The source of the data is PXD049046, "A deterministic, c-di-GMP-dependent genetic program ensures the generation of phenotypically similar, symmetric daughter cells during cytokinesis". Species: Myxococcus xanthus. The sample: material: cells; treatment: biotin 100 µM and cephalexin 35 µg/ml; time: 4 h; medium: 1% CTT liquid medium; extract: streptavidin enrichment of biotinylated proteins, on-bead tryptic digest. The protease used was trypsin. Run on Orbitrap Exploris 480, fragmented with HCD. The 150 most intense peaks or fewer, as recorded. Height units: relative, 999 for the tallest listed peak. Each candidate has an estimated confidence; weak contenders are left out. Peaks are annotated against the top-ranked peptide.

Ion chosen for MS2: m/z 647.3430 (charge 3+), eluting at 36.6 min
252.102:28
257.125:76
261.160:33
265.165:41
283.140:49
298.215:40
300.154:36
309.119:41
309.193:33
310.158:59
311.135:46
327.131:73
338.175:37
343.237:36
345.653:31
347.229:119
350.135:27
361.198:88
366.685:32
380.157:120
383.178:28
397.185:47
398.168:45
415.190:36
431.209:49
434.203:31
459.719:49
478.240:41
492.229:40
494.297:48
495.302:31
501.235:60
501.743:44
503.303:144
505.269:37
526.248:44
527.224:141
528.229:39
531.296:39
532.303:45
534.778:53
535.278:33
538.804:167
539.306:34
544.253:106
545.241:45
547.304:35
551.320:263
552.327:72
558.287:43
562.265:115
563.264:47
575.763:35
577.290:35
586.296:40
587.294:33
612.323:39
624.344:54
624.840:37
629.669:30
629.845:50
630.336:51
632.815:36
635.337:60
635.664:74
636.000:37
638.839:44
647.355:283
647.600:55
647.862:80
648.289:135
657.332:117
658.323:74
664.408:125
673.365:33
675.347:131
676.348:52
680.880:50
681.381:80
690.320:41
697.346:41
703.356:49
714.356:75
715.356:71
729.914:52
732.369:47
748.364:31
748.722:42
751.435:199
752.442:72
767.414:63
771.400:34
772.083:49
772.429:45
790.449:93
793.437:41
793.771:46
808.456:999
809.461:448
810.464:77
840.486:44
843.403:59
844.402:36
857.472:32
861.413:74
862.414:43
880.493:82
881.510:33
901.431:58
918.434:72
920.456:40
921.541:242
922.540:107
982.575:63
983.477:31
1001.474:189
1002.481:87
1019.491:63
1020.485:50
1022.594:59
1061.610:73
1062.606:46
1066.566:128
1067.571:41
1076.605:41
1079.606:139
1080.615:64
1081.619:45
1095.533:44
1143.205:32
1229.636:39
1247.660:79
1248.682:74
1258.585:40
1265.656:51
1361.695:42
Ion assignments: 347.229 y3 +LSK, 494.297 y4 +F, 551.320 y5 +G, 664.408 y6 +L, 751.435 y7 +S, 808.456 y8 +G, 921.541 y9 +L, 1022.594 y10 +T, 1079.606 y11 +G, 257.125 b3 +QGA, 415.190 b5 +AS, 562.265 b6 +F, 675.347 b7 +L, 732.369 b8 +G, 861.413 b9 +E, 918.434 b10 +G, 1019.491 b11 +T, 790.449 y8-18, 1061.610 y11-18, 1247.660 y13-18, 624.344 y13-18^2+, 680.880 y14-18^2+, 311.135 b4-17, 397.185 b5-18, 398.168 b5-17, 544.253 b6-18, 545.241 b6-17, 657.332 b7-18, 658.323 b7-17, 714.356 b8-18, 843.403 b9-18, 1001.474 b11-18, 647.355 a7, 261.160 internal FL, 300.154 internal LGE, 495.302 y4 13C, 552.327 y5 13C, 563.264 b6 13C, 624.840 y13-18^2+ 13C, 676.348 b7 13C, 681.381 y14-18^2+ 13C, 715.356 b8-18 13C, 752.442 y7 13C, 809.461 y8 13C, 810.464 y8 13C2, 844.402 b9-18 13C, 862.414 b9 13C, 922.540 y9 13C, 1002.481 b11-18 13C, 1020.485 b11 13C, 1062.606 y11-18 13C, 1080.615 y11 13C, 1081.619 y11 13C2
Suggested sequence: QGAASFLGEGTLGSLGFLSK
Conf.: 0.99
Could also be: none
Modified residues: none; Molecular formula: C87H138N22O28; Monoisotopic mass: 1939.0051 Da; Precursor mass error: +1.1 ppm; Intensity explained: 58%; Precursor neutral mass: 1939.007 Da